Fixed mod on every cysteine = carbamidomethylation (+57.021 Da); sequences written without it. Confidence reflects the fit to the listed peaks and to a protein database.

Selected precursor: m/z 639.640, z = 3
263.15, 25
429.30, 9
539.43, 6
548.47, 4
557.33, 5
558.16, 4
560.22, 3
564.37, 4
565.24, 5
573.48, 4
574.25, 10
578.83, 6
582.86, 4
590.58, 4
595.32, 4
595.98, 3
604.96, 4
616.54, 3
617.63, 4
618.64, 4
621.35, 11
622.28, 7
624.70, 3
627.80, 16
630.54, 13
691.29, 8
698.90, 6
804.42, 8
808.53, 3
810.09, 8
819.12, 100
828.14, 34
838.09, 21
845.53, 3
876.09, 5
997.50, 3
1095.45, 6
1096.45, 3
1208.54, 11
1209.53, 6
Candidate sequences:
#1 EIDYSRDSFLKDGQPF [very likely]
Modified residues: none; Explained intensity: 61%; Backbone bonds with an ion: 5 of 15; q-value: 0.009; Order taken from the database: E1-I2, D3-Y4, S5-F9, K11-Q14, P15-F16
Ion assignments: y(2) at 263.15; b(9)++ at 557.33; b(10)-H2O++ at 604.96; y(6) at 691.29; y(12)++ at 698.90; y(7) at 804.42; b(14)-H2O++ at 819.12; b(14)++ at 828.14; y(14)++ at 838.09; b(9)-H2O at 1095.45; b(9)-H2O iso1 at 1096.45; b(10)-H2O at 1208.54; b(10)-H2O iso1 at 1209.53

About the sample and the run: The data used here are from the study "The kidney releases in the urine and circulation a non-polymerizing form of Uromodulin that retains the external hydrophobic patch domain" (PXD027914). Derived from Homo sapiens. Recorded for this sample: method: Orbitrap Fusion Lumos, chymotrypsin digest, CID. The digesting enzyme was chymotrypsin. These are CID spectra. MS2 resolution: low (0.5 m/z tolerance).